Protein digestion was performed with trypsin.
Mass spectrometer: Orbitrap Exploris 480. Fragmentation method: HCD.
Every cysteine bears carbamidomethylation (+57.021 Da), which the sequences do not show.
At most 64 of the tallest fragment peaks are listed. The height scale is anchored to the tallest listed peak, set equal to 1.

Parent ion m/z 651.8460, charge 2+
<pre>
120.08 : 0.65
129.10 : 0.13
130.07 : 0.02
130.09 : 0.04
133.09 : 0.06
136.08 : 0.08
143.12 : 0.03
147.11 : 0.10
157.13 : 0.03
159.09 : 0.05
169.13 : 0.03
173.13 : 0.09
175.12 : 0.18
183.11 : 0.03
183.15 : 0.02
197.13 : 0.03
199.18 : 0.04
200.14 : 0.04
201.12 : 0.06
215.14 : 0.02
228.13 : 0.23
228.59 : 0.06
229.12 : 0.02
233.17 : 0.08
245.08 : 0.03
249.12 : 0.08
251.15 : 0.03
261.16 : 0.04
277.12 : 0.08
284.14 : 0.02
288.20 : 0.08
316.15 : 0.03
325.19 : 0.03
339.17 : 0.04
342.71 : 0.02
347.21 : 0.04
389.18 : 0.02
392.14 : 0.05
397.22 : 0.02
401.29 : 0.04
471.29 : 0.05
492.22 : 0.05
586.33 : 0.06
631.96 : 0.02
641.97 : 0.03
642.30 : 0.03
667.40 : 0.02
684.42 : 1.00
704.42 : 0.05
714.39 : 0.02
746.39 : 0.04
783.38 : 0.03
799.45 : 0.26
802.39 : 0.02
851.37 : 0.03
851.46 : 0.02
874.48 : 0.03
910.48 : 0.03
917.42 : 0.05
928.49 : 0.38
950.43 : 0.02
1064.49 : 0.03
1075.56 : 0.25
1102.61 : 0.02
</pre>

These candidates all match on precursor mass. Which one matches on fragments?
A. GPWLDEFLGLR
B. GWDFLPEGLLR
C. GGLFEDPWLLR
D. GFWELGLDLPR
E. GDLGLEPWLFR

Selected: C, GGLFEDPWLLR.

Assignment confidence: 99%
Peak identities:
175.12 y1
288.20 y2
401.29 y3
684.42 y5
342.71 y5 2+
799.45 y6
928.49 y7
1075.56 y8
228.13 b3
667.40 y5-NH3
910.48 y7-H2O
200.14 a3
233.17 int LF-CO
245.08 int ED
249.12 int FE-CO
261.16 int LF
277.12 int FE
284.14 int PW
392.14 int FED
397.22 int PWL
120.08 F immonium
159.09 W immonium